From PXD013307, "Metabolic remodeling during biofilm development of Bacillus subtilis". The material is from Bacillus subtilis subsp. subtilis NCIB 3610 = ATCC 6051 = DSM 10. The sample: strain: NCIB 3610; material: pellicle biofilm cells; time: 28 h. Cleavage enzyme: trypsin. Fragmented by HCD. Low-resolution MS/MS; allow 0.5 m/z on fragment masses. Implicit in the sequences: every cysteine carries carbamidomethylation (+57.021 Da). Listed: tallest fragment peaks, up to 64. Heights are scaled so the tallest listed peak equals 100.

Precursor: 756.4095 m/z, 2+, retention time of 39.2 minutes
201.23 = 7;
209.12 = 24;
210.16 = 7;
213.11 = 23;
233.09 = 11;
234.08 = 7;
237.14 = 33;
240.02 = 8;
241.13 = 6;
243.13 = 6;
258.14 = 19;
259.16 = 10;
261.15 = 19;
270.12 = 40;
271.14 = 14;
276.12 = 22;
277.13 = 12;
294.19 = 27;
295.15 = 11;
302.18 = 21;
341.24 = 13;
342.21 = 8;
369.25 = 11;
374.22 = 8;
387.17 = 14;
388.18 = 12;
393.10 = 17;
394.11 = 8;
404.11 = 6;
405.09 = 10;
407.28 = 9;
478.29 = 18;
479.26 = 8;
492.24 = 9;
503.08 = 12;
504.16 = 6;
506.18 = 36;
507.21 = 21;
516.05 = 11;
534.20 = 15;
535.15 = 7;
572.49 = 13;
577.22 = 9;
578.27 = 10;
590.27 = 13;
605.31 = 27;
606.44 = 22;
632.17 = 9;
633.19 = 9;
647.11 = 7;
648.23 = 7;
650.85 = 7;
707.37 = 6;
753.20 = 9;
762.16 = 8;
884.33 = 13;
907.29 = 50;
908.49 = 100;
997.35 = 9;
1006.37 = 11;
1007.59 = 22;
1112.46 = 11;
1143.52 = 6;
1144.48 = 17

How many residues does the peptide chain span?
13 residues long.

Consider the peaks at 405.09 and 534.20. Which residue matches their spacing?
The gap amounts to 129.11; the matching residue is glutamate (E) at residue mass 129.04.

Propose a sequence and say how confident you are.
VIGVHVPYIEEEK (confidence 99%)

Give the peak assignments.
b2 at 213.11 | b3 at 270.12 | y2 at 276.12 | a4 at 341.24 | b4 at 369.25 | y3-18 at 387.17 | y3 at 405.09 | a5 at 478.29 | b5 at 506.18 | y4 at 534.20 | y4 isotope at 535.15 | y9^2 at 572.49 | b6 at 605.31 | y7 at 907.29 | y8 at 1006.37 | y9 at 1143.52

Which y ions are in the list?
y2, y3, y4, y7, y8 and y9.

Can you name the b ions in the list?
b2, b3, b4, b5 and b6.

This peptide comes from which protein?
Thioredoxin-like protein SkfH (skfH, O31430), residues 62 to 74.